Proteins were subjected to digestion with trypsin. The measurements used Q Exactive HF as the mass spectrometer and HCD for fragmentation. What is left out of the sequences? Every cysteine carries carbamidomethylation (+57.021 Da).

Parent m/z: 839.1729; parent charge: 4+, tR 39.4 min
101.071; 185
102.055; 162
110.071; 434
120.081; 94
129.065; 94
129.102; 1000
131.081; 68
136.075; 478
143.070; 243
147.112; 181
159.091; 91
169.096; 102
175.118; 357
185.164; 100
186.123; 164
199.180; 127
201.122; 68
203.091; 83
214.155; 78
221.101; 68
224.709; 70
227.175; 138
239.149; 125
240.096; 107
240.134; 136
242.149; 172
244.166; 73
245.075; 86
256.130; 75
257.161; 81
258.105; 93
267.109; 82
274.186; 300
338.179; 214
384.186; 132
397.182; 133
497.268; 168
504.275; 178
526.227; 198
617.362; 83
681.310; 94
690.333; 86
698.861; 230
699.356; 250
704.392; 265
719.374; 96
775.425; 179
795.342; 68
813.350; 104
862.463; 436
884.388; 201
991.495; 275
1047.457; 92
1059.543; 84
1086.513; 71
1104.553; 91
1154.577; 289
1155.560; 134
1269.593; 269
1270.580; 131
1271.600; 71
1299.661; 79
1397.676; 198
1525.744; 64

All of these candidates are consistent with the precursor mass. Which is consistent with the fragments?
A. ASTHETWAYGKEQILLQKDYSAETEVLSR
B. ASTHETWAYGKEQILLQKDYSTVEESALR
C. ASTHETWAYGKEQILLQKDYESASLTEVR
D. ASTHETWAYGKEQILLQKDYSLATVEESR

Answer: C (ASTHETWAYGKEQILLQKDYESASLTEVR). For the b and y ions, the match counts are 14 for A, 13 for B, 19 for C and 13 for D.

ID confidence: secure
Matched peaks: 101.071 imm. Q; 102.055 imm. E; 110.071 imm. H; 131.081 a2; 136.075 imm. Y; 159.091 imm. W; 175.118 y1; 186.123 int. GK; 199.180 int. IL-CO; 201.122 int. SL; 214.155 int. QI-CO; 227.175 int. IL; 240.096 int. EQ-H2O; 242.149 int. QI; 257.161 y2-NH3; 258.105 int. EQ; 267.109 int. HE; 274.186 y2; 397.182 b4; 504.275 y4; 526.227 b5; 617.362 y5; 681.310 b12 2+; 690.333 y12-H2O 2+; 699.356 y12 2+; 704.392 y6; 775.425 y7; 795.342 b7-H2O; 813.350 b7; 862.463 y8; 884.388 b8; 991.495 y9; 1047.457 b9; 1154.577 y10; 1269.593 y11; 1397.676 y12; 1525.744 y13